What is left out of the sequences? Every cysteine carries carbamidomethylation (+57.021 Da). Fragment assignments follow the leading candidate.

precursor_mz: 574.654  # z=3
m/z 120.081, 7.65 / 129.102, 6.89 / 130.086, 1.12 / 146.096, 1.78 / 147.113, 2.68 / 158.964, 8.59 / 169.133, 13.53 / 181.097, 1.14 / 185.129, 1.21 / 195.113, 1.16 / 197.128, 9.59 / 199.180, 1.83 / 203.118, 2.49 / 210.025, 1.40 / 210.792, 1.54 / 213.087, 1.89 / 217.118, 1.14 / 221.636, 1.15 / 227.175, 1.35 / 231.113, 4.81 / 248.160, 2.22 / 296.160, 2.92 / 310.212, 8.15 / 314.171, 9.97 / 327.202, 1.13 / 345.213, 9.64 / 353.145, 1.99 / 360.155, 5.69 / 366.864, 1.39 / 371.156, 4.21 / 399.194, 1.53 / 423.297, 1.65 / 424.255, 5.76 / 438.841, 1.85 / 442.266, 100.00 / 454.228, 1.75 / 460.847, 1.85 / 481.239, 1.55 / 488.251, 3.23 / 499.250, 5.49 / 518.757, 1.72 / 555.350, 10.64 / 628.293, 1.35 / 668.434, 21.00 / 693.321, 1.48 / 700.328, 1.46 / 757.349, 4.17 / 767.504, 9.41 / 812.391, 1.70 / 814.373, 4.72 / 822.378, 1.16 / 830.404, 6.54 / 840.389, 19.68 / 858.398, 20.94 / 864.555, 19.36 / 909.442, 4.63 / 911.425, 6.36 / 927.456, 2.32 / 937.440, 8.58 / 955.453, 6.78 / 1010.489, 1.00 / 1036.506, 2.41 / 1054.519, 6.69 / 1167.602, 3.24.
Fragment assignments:
147.113: y1+
248.160: y2+
345.213: y3+
442.266: y4+
221.636: y4++
555.350: y5+
668.434: y6+
767.504: y7+
864.555: y8+
231.113: b2+
360.155: b3+
488.251: b4+
700.328: b6+
757.349: b7+
858.398: b8+
955.453: b9+
1054.519: b10+
1167.602: b11+
129.102: y1-H2O+
130.086: y1-NH3+
327.202: y3-H2O+
424.255: y4-H2O+
840.389: b8-H2O+
937.440: b9-H2O+
1036.506: b10-H2O+
518.757: b10-H2O++
146.096: a1+
203.118: a2+
830.404: a8+
927.456: a9+
169.133: internal PV-CO
195.113: internal PP
197.128: internal PV
199.180: internal LI-CO
213.087: internal PD
227.175: internal LI
296.160: internal PPT
310.212: internal PVL
371.156: internal PDGT
423.297: internal PVLI
120.081: Imm-F
Best candidate: (+26)-FGEKPDGTPVLIPPTK
Match confidence: probable
Modifications: an acetaldehyde adduct on the N-terminus | Monoisotopic mass: 1720.9400 Da | Explained intensity: 84% | Bonds covered: 13 of 15 | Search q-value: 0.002 | Protein: Putative Copper binding protein, plastocyanin/azurin family (NVIE_014370, A0A060HJH3) | Residues: 84-99 | Taxon: Nitrososphaera viennensis | Order not shown by the fragments: F1-G2, P5-D6

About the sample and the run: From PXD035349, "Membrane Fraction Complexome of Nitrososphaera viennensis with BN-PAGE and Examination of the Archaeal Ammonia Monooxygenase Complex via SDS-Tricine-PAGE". organism=Nitrososphaera viennensis EN76. Conditions of this sample: strain: EN76; material: membrane fraction; medium: freshwater medium with ammonium chloride and pyruvate; setting: continuous bioreactor culture; extract: n-dodecyl-beta-D-maltoside solubilised membrane proteins, gel bands. Proteolytic enzyme: trypsin. Recorded on Q Exactive HF. Note that fragments of known charge are reported as if singly charged.